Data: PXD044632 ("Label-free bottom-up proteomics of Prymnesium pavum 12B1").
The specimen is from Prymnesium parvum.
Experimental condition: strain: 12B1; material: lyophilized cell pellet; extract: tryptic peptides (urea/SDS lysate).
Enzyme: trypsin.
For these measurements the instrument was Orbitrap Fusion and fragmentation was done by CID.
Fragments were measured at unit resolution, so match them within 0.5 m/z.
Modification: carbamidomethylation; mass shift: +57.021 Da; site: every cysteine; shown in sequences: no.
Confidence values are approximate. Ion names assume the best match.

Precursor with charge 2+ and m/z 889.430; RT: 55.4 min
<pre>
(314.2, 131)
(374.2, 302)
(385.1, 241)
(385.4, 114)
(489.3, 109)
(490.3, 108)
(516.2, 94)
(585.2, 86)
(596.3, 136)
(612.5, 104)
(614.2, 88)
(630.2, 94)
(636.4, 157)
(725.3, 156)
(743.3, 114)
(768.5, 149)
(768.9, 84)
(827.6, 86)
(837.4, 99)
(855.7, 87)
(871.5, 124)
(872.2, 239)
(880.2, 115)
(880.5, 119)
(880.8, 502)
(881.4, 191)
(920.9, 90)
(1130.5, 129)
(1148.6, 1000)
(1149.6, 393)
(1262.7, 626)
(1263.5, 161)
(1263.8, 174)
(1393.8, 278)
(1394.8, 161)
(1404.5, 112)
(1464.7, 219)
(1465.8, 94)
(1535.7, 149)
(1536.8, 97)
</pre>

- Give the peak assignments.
  y3 +AKR 374.2
y4 +D 489.3
y5 +F 636.4
y10 1148.6
y11 +N 1262.7
y12 +M 1393.8
y13 +A 1464.7
y14 +A 1535.7
y14 2+ 768.5
b3 +NQA 314.2
b4 +A 385.1
b5 +M 516.2
b6 +N 630.2
b13 1404.5
prec-H2O 2+ 880.8
y10 13C 1149.6
y12 13C 1394.8
y13 13C 1465.8
y14 13C 1536.8

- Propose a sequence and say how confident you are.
  NQAAMNPTNTVFDAKR
Confidence: high

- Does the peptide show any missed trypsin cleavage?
  The number of missed sites is 1: after K15.

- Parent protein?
  Heat shock protein 70 (AB1Y20_016287, A0AB34ICE1), residues 370 to 385 (other genes whose proteins hold it: 4).

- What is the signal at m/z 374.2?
  For m/z 374.2, the assignment is y3: the last 3 residues (AKR), charge 1+.

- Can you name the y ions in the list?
  y3, y4, y5, y10, y11, y12, y13 and y14.